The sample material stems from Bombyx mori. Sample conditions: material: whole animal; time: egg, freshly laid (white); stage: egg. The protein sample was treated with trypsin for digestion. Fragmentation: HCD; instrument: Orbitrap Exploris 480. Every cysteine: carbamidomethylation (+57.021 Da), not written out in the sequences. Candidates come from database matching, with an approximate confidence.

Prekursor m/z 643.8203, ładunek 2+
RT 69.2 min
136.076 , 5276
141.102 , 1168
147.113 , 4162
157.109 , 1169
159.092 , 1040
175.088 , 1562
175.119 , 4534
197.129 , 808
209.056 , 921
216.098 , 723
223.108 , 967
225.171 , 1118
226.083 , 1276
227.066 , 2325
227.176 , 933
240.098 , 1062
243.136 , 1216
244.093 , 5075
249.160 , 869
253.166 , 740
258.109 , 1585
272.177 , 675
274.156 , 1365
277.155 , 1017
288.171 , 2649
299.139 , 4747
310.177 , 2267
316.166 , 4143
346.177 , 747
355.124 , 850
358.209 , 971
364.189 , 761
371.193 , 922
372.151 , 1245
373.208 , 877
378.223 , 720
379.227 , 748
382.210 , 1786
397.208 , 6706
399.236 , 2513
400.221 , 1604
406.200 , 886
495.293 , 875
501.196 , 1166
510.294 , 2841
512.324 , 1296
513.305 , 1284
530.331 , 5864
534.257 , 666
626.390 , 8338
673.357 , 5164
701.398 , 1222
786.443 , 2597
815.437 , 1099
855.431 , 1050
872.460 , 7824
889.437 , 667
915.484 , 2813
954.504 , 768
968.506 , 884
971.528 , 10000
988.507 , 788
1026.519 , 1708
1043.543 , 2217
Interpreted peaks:
| m/z | ion |
|---|---|
| 397.208 | y3 |
| 136.076 | imm Y |
| 673.357 | y5 |
| 244.093 | b2 |
| 147.113 | y1 |
| 510.294 | y4 |
| 915.484 | y7 |
| 786.443 | y6 |
| 227.066 | b2-NH3 |
| 310.177 | y2 |
| 1043.543 | y8 |
| 1026.519 | y8-NH3 |
| 226.083 | b2-H2O |
| 372.151 | b3 |
| 501.196 | b4 |
| 371.193 | int QEI |
| 406.200 | int EIY |
| 355.124 | b3-NH3 |
| 364.189 | int YIS |
| 346.177 | int YIS-H2O |
| 216.098 | a2 |
| 534.257 | int QEIY |
Leading candidate: DQQEIYISYK
Certainty: 99%
Next best: none
Chemical formula: C58H87N13O20
Mass error: +5.4 ppm
Matched intensity: 38%
Backbone bonds with an ion: 8 of 9
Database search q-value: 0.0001
Observed mass: 1285.626 Da
Order not fixed by the main ion series: D1-Q2